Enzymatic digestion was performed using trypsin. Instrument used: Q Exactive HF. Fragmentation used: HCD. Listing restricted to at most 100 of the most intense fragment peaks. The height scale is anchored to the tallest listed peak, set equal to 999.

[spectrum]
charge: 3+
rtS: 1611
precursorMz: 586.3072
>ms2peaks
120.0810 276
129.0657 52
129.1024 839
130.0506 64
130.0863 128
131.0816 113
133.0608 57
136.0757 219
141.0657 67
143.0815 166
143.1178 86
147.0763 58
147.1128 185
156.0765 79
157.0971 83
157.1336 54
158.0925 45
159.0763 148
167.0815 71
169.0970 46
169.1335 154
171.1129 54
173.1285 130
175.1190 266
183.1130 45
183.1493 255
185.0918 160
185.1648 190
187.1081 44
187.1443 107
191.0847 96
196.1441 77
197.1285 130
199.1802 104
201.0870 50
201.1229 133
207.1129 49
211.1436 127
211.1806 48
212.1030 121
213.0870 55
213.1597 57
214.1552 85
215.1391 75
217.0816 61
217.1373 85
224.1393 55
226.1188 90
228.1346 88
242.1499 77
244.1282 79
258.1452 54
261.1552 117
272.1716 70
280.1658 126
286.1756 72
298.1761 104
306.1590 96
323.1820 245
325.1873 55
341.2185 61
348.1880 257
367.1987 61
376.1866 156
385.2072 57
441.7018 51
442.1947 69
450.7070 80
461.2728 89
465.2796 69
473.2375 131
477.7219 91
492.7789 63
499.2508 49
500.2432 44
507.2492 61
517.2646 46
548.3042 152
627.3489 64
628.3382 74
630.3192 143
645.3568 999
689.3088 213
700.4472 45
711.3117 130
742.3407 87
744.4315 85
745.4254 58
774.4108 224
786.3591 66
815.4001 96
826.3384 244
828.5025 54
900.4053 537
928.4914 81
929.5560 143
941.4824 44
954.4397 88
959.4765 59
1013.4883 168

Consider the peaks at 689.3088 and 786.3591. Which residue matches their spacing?
The gap is 97.0503, which matches proline (P), residue mass 97.0528.

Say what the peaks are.
129.1024 (y1-H2O), 130.0863 (y1-NH3), 131.0816 (y2^2), 141.0657 (b2-H2O), 147.1128 (y1), 159.0763 (b2), 244.1282 (y2-NH3), 261.1552 (y2), 280.1658 (internal-PSI-H2O), 298.1761 (internal-PSI), 323.1820 (y6^2), 325.1873 (internal-PNL), 348.1880 (y3), 385.2072 (internal-PSIS), 441.7018 (b9-H2O^2), 442.1947 (b9-NH3^2), 450.7070 (b9^2), 461.2728 (y4), 499.2508 (internal-PSISN), 507.2492 (b10^2), 548.3042 (y5), 627.3489 (y6-H2O), 645.3568 (y6), 689.3088 (b7), 744.4315 (y7), 786.3591 (b8), 900.4053 (b9), 1013.4883 (b10)

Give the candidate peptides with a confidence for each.
ASGTKEDPNLVPSISNK - very high, 99%

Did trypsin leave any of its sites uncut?
Uncut after K5; total 1.

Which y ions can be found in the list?
y1, y2, y3, y4, y5, y6 and y7.